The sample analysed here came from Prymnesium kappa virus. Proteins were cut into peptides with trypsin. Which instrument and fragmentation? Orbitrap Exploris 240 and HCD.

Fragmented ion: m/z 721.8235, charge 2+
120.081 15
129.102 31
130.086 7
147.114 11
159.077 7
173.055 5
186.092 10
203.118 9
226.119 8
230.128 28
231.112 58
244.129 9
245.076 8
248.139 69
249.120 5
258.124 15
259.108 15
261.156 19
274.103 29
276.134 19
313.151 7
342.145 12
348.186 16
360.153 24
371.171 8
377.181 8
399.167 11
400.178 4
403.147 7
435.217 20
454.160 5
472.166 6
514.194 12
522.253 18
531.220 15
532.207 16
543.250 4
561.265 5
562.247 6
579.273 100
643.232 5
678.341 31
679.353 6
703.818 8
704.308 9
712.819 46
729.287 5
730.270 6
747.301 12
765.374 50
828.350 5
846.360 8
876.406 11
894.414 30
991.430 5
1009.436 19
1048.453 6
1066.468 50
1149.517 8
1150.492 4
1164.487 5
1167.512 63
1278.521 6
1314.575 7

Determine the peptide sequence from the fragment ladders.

The precursor ion at m/z 721.8235 carries charge 2+, so its neutral mass is 1441.632 Da.

The y-ion series, read from the C-terminus, with a start of 19.018 (water plus a proton):
y1 147.114: +128.096 = K
y2 261.156: +114.042 = N
y3 348.186: +87.030 = S
y4 435.217: +87.031 = S
y5 522.253: +87.036 = S
y6 579.273: +57.020 = G
y7 678.341: +99.068 = V
y8 765.374: +87.033 = S
y9 894.414: +129.040 = E
y10 1009.436: +115.022 = D
y11 1066.468: +57.032 = G
y12 1167.512: +101.044 = T
y13 1314.575: +147.063 = F
Delta (MH+ - last y): 128.06 = Q

b series from the N-terminal end, starting value H+ (1.007):
b2 276.134: +275.127 = maybe F + Q, or K + M(+15.99); order not shown
b3 377.181: +101.047 = T

The match is the peptide QFTGDESVGSSSNK. Its calculated mass is 1441.632 Da.

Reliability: very strong, 99%
Peaks accounted for: 147.114 [y1], 261.156 [y2], 348.186 [y3], 435.217 [y4], 522.253 [y5], 579.273 [y6], 678.341 [y7], 765.374 [y8], 894.414 [y9], 1009.436 [y10], 1066.468 [y11], 1167.512 [y12], 1314.575 [y13], 276.134 [b2], 377.181 [b3], 129.102 [y1-H2O], 130.086 [y1-NH3], 244.129 [y2-NH3], 561.265 [y6-H2O], 562.247 [y6-NH3], 876.406 [y9-H2O], 991.430 [y10-H2O], 1048.453 [y11-H2O], 1149.517 [y12-H2O], 1150.492 [y12-NH3], 258.124 [b2-H2O], 259.108 [b2-NH3], 360.153 [b3-NH3], 531.220 [b5-H2O], 532.207 [b5-NH3], 747.301 [b7-H2O], 846.360 [b8-H2O], 1164.487 [b12-H2O], 1278.521 [b13-H2O], 248.139 [a2], 712.819 [prec-H2O²⁺], 159.077 [TG internal], 173.055 [GD internal], 245.076 [DE internal], 274.103 [TGD internal], 403.147 [TGDE internal], 120.081 [immonium F]